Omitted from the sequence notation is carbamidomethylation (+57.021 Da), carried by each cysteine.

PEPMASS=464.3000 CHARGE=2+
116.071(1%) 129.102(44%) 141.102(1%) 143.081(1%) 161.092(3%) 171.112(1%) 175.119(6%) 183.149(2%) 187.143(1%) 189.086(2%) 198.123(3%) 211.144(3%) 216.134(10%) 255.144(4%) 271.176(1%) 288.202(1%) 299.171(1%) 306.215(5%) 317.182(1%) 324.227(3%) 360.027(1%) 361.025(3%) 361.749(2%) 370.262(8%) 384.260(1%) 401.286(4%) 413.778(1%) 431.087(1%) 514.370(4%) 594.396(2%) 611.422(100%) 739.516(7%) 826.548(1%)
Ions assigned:
y5	611.422
int. SK	216.134
y6^2	370.262
y6	739.516
y1	175.119
y5^2	306.215
y4	514.370
y3	401.286
a2	161.092
int. PII	324.227
int. SK-18	198.123
int. PI	211.144
y5-17	594.396
y6-17^2	361.749
b2	189.086
int. PI-28	183.149
y7	826.548
y2	288.202
b3-18	299.171
y7^2	413.778
b3	317.182
y3-17	384.260
y2-17	271.176
Call: TSKPIILR - almost certain, 99%
PTMs: none; Chemical formula: C42H78N12O11; Precursor error: -6.3 ppm; Share of listed intensity explained: 75%; Bonds covered: 7 of 7; From protein: Corticosteroid-binding globulin (SERPINA6, P08185); Protein positions: 371-378; Residues the ladder does not order: none

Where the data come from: Taxon: Homo sapiens. Fragmented using HCD.